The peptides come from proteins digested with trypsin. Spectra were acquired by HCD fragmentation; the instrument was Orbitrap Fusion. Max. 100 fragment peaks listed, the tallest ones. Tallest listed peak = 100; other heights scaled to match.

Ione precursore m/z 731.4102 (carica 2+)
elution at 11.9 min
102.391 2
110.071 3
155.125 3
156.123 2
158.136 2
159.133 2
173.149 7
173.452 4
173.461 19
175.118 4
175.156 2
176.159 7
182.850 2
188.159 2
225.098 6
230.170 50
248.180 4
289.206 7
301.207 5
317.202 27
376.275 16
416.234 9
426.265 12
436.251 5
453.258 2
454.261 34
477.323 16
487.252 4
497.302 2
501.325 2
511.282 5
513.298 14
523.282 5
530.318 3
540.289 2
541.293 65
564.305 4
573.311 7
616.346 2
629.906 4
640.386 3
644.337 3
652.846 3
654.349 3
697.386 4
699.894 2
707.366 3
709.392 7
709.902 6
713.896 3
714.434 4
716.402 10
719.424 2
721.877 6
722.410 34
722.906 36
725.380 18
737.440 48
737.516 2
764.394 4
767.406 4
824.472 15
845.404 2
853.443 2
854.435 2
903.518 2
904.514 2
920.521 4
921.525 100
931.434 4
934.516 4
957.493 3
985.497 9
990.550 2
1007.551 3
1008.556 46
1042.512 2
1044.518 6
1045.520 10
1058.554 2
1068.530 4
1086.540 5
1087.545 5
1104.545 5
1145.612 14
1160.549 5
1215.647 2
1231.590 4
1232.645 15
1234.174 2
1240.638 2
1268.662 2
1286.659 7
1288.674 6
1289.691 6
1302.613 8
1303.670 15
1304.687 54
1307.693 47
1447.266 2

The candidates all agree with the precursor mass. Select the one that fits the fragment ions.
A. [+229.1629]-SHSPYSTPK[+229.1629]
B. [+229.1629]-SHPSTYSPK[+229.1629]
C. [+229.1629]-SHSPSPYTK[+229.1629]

Which one? C, [+229.1629]-SHSPSPYTK[+229.1629]. Count of matched b and y ions: 10 for A, 8 for B and 15 for C.

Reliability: 99%
Matched peaks:
110.071  imm. H
225.098  int HS
230.170  tag ion
289.206  a1
317.202  b1
376.275  y1
426.265  a2
436.251  b2-H2O
454.261  b2
477.323  y2
513.298  a3
523.282  b3-H2O
541.293  b3
564.305  y8-H2O++
573.311  y8++
640.386  y3
697.386  a5
707.366  b5-H2O
719.424  y4-H2O
722.410  precursor-H2O++
722.906  precursor-H2O++ iso1
725.380  b5
737.440  y4
824.472  y5
903.518  y6-H2O
904.514  y6-H2O iso1
921.525  y6
957.493  a7
985.497  b7
990.550  y7-H2O
1008.556  y7
1058.554  a8
1068.530  b8-H2O
1086.540  b8
1087.545  b8 iso1
1145.612  y8